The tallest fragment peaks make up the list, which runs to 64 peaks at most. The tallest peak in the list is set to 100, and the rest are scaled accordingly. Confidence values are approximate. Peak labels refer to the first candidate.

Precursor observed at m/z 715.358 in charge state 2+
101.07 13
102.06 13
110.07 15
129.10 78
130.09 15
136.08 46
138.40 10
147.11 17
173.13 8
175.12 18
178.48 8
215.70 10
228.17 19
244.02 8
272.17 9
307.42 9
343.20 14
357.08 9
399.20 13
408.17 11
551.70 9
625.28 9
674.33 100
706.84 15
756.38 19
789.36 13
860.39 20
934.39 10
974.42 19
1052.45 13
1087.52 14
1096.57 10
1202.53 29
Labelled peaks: y1 +R 175.12 | y5 674.33 | y6 +D 789.36 | y7 +A 860.39 | y8 +N 974.42 | y9 +L 1087.52 | y10 +D 1202.53 | b2 +KV 228.17 | b3 +D 343.20 | b7 756.38 | precursor-NH3²⁺ 706.84 | immonium E 102.06
ID: KVDLNADPLC(+57.02)ER, probability 0.99
Bond coverage: 7 of 11
Protein: Breast cancer type 1 susceptibility protein (BRCA1, P38398)
Organism: Homo sapiens
Neutral mass: 1428.701 Da
Order taken from the database: K1-V2, P8-E11

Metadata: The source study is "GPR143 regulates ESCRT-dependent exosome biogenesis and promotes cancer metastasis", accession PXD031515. Sample species: Homo sapiens. Instrument: Q Exactive.